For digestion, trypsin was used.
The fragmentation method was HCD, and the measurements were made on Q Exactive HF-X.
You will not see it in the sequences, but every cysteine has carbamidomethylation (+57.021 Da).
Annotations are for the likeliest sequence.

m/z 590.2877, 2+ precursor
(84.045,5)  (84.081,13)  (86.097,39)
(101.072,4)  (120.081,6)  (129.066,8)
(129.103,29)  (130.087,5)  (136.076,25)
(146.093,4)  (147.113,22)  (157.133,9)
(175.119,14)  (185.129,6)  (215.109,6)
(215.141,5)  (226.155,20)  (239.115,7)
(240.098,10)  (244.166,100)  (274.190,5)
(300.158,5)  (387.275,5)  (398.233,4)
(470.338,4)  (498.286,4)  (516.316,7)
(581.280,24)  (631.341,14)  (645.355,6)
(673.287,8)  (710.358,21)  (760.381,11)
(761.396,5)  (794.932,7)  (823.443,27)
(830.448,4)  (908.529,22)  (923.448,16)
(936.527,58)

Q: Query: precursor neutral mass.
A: With 1.00728 as the proton mass, (m/z − 1.00728) × 2 = 1178.561 Da.

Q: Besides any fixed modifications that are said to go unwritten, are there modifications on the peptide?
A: Negative.

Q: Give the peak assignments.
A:
84.045  imm. E-H2O
86.097  imm. L/I
101.072  a1
136.076  imm. Y
175.119  y1
239.115  b2-H2O
240.098  b2-NH3
274.190  y2
387.275  y3
516.316  y4
581.280  p-H2O^2
631.341  y5
760.381  y6
923.448  y7

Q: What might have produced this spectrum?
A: QQYEDEIVR (very high, 99%)
Looks chimeric with: AGVNRPDLLPK [z=2] - b2 129.066, y1 147.113, y2 244.166, y4 470.338, b7 710.358, b8 823.443, b9 936.527